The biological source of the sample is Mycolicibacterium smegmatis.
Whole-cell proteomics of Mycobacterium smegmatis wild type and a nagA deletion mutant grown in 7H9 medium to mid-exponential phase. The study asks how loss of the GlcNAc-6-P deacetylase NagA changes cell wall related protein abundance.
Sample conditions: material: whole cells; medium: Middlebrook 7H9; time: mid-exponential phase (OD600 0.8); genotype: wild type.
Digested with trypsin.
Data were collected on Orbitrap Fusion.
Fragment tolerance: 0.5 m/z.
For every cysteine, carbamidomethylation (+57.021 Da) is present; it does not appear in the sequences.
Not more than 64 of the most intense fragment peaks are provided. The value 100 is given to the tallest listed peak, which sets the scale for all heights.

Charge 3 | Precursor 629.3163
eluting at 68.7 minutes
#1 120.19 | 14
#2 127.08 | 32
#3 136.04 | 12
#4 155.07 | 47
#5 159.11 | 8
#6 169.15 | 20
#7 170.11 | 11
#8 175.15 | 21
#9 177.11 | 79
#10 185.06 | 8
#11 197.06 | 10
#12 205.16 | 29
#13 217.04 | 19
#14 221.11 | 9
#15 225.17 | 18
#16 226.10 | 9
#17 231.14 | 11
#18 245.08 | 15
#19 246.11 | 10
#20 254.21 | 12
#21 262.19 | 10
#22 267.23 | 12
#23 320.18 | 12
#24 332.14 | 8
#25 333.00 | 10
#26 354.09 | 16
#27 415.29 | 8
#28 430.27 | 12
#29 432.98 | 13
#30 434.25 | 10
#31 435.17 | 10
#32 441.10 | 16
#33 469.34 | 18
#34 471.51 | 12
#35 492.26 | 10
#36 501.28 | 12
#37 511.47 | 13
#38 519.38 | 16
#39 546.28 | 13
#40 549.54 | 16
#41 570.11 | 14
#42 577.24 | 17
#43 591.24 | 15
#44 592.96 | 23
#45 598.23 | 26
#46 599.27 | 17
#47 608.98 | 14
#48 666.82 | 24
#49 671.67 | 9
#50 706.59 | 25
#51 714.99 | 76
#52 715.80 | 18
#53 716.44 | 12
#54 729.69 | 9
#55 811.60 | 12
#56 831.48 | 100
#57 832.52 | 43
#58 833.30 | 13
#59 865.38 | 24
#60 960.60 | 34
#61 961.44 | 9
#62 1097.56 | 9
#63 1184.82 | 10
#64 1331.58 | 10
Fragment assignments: y1 175.15 | y4 492.26 | y7 831.48 | y8 960.60 | y9 1097.56 | y9++ 549.54 | y10 1184.82 | y10++ 592.96 | y11 1331.58 | y11++ 666.82 | y12++ 714.99 | b2 205.16 | b3 262.19 | b11++ 577.24 | y6-H2O 716.44 | b10-H2O++ 519.38 | a2 177.11 | a5 430.27 | imm. F 120.19 | y7 M+1 832.52 | y8 M+1 961.44
Likeliest peptide: GFGPVPFSHEPNQGFLR
Conf.: high, 99%
Monoisotopic mass: 1884.9271 Da; Precursor neutral mass: 1884.927 Da; Residues the ladder does not order: G1-F2, P4-V5, N12-Q13, G14-L16